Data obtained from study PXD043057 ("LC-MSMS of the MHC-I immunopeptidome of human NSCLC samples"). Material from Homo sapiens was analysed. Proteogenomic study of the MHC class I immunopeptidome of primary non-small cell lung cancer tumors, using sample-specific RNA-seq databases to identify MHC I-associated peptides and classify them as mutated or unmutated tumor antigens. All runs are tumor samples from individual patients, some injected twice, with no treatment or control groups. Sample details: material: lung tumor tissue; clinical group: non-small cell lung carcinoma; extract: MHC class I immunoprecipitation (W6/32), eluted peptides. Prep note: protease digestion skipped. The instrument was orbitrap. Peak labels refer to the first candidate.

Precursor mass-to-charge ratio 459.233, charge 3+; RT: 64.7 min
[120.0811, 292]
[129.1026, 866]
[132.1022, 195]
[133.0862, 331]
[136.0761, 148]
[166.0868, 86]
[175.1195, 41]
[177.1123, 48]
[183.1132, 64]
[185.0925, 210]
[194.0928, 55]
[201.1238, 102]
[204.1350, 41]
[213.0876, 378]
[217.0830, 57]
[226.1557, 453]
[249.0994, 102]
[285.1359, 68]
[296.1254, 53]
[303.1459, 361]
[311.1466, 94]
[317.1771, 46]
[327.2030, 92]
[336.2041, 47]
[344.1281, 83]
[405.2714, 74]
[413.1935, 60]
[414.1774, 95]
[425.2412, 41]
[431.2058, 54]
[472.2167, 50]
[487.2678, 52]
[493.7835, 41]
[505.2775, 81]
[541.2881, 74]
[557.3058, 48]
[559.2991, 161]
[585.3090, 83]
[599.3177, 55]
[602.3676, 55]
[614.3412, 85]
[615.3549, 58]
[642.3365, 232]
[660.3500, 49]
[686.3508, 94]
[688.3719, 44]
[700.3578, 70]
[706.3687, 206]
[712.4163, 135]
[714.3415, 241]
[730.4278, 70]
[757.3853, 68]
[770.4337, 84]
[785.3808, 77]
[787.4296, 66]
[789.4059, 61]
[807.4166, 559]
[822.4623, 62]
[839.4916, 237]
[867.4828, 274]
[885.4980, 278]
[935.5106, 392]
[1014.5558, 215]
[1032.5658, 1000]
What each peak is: 1032.57: y_8; 807.42: y_6; 935.51: y_7; 303.15: y_2; 120.08: imm F; 1014.56: y_8-H2O; 706.37: y_5; 559.30: y_4; 414.18: y_3-NH3; 686.35: internal PDPKTF; 327.20: internal PKT; 166.09: y_1; 344.13: b_3; 505.28: internal TFKQ; 541.29: y_4-H2O; 730.43: internal PKTFKQ; 285.14: y_2-H2O; 789.41: y_6-H2O; 413.19: y_3-H2O; 602.37: internal PKTFK; 431.21: y_3
First choice: MPDPKTFKQHF (high)
Chemical formula: C64H94N16O16S | Calculated mass: 1374.6754 Da | Share of listed intensity explained: 42% | Bonds covered: 8 of 10 | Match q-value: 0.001 | From protein: Zinc finger protein 706 (ZNF706, Q9Y5V0) | Residues the ladder does not order: M1-D3